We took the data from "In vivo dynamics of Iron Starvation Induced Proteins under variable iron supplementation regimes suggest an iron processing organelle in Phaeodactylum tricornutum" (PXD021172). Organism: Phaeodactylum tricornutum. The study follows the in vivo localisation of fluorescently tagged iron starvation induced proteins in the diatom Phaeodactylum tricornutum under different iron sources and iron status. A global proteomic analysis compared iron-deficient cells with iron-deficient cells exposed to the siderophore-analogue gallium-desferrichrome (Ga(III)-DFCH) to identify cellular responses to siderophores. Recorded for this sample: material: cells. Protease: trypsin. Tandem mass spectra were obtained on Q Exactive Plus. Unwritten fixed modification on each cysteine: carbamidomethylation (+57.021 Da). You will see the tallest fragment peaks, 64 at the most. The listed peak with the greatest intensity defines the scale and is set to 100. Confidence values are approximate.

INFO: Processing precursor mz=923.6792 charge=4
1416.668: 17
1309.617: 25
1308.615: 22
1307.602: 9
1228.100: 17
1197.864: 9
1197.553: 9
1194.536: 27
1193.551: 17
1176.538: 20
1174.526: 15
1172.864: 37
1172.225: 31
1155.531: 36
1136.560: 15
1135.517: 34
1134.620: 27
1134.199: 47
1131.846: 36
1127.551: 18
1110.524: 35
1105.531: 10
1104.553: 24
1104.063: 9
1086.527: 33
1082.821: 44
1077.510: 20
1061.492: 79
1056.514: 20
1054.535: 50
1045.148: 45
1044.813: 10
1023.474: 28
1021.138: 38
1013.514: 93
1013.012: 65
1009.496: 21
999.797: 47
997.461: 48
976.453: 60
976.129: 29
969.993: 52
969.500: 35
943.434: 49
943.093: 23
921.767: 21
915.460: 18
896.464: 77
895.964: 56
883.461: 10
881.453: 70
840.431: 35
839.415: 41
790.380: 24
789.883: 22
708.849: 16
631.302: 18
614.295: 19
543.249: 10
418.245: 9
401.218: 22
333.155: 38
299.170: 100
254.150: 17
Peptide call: INAFNAAYGTESCVM[Oxidation]SFIVNRPSNEPGFYLER plus a sodium ion in place of a proton (+21.982 Da), site not determined (prob. 90%)
From protein: Multifunctional fusion protein (rbcS, Q9TK51)
Position in protein: 82-113
Taxon: Phaeodactylum tricornutum
Observed mass: 3690.688 Da
Peaks accounted for:
y7	881.453
y11	1308.615
y13^2	789.883
y14^2	839.415
y15^2	895.964
y16^2	969.500
y17^2	1013.012
y18^2	1086.527
y24^3	943.093
y25^3	997.461
y26^3	1021.138
y27^3	1044.813
y28^3	1082.821
y29^3	1131.846
y30^3	1155.531
y31^3	1193.551
b3	299.170
b10	1023.474
b11	1174.526
y10-NH3	1194.536
y18-CH4SO^2	1054.535
y18-H2O^2	1077.510
y19-NH3^2	1127.551
b5-NH3	543.249
b6-NH3	614.295
internal-NAF	333.155
y13^2 iso1	790.380
y15^2 iso1	896.464
y24^3 iso1	943.434
y16^2 iso1	969.993
y17^2 iso1	1013.514
y11 iso1	1309.617